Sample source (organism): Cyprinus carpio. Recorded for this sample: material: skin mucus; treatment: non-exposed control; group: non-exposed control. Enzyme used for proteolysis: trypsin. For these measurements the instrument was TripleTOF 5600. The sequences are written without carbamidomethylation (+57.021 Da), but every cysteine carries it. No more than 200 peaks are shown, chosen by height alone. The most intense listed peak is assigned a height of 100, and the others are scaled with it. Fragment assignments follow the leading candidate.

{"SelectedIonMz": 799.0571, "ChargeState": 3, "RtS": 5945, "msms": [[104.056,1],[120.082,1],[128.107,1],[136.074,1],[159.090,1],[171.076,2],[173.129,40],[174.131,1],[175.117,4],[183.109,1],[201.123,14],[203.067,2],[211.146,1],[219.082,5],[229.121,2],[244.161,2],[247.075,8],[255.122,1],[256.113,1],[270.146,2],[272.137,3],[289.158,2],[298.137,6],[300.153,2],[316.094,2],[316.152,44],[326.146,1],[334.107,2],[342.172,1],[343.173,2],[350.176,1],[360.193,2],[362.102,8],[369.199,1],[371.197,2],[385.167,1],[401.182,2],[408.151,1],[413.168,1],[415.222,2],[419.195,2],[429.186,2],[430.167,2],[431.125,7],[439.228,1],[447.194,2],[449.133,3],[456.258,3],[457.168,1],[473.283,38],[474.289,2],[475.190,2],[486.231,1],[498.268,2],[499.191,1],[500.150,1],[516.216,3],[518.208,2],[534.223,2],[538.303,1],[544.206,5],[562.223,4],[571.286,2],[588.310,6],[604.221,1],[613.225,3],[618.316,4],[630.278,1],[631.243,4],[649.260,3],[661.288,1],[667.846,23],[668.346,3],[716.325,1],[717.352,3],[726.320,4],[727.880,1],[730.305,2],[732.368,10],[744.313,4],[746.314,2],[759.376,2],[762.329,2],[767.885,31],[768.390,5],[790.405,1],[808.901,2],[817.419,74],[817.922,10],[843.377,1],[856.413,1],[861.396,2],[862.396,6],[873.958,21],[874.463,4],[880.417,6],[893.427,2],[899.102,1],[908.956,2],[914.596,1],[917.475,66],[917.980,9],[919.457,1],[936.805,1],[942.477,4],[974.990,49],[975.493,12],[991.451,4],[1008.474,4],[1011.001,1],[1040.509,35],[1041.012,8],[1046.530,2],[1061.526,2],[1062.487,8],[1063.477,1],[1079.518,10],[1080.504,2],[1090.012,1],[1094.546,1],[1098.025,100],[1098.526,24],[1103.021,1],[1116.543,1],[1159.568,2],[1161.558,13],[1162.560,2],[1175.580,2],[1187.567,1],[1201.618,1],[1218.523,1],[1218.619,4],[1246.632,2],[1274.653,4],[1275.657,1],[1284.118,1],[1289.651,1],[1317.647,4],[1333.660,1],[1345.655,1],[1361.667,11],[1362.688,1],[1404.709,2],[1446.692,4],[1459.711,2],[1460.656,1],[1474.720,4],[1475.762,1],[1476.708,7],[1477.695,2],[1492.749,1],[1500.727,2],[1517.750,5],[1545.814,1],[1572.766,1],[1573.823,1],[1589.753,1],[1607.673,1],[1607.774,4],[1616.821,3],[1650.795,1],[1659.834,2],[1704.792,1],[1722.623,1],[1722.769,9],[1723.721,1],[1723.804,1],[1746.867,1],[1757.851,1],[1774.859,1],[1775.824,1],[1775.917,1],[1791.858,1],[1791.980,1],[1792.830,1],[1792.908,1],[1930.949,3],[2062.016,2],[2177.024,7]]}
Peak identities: 175.117 -> y1 +R, 289.158 -> y2 +N, 360.193 -> y3 +A, 473.283 -> y4 +I, 588.310 -> y5 +D, 717.352 -> y6 +E, 880.417 -> y7 +Y, 1008.474 -> y8 +Q, 1079.518 -> y9 +A, 618.316 -> y10++ +R, 667.846 -> y11++ +V, 732.368 -> y12++ +E, 767.885 -> y13++ +A, 817.419 -> y14++ +V, 873.958 -> y15++ +I, 917.475 -> y16++ +S, 974.990 -> y17++ +D, 1040.509 -> y18++ +M, 1098.025 -> y19++ +D, 201.123 -> b2 +SL, 316.152 -> b3 +D, 447.194 -> b4 +M, 562.223 -> b5 +D, 649.260 -> b6 +S, 762.329 -> b7 +I, 861.396 -> b8 +V, 272.137 -> y2-NH3, 343.173 -> y3-NH3, 456.258 -> y4-NH3, 571.286 -> y5-NH3, 350.176 -> y6-H2O++, 862.396 -> y7-H2O, 991.451 -> y8-NH3, 1062.487 -> y9-NH3, 1317.647 -> y11-NH3, 1446.692 -> y12-NH3, 1517.750 -> y13-NH3, 759.376 -> y13-NH3++, 1616.821 -> y14-NH3, 808.901 -> y14-NH3++, 908.956 -> y16-NH3++, 1930.949 -> y17-H2O, 2062.016 -> y18-H2O, 2177.024 -> y19-H2O, 298.137 -> b3-H2O, 429.186 -> b4-H2O, 544.206 -> b5-H2O, 631.243 -> b6-H2O, 744.313 -> b7-H2O, 843.377 -> b8-H2O, 173.129 -> a2, 419.195 -> a4, 534.223 -> a5, 203.067 -> int DS, 219.082 -> int DM-CO, 247.075 -> int DM, 300.153 -> int VAE, 316.094 -> int MDS-H2O, 334.107 -> int MDS, 362.102 -> int DMD, 415.222 -> int DSIV, 449.133 -> int DMDS, 104.056 -> imm M, 136.074 -> imm Y, 174.131 -> a2 13C, 474.289 -> y4 13C, 668.346 -> y11++ 13C, 768.390 -> y13++ 13C, 817.922 -> y14++ 13C, 874.463 -> y15++ 13C, 917.980 -> y16++ 13C, 975.493 -> y17++ 13C, 1041.012 -> y18++ 13C, 1098.526 -> y19++ 13C
ID: SLDMDSIVAEVRAQYEDIANR, probability 99%
Molecular formula: C100H163N29O37S | Cleavages seen: 19 of 20 | Measured neutral mass: 2394.149 Da